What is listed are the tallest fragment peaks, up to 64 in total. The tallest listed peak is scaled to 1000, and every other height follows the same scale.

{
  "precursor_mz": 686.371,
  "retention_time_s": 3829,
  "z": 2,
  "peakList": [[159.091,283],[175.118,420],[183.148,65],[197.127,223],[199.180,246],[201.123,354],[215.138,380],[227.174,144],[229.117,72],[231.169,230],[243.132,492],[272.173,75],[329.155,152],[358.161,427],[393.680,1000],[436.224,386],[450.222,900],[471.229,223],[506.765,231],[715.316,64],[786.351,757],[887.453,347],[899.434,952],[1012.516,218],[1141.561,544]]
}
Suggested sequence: RGDAAPM[Oxidation]AIIELV - about even; or RGDAAPM[Oxidation]AILELV - about even
Neutral mass: 1370.727 Da
Peaks accounted for (first sequence): 231.169 (y2), 329.155 (b3), 471.229 (b5), 715.316 (b7), 358.161 (b7++), 786.351 (b8), 393.680 (b8++), 899.434 (b9), 450.222 (b9++), 1012.516 (b10), 506.765 (b10++), 1141.561 (b11), 199.180 (II-CO internal), 215.138 (IE-CO internal), 227.174 (II internal), 243.132 (IE internal)

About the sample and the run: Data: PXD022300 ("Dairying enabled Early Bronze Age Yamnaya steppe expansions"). The sample: organism: Homo sapiens; material: dental calculus (ancient). Digestion of the proteins employed trypsin. The data come from Q Exactive HF.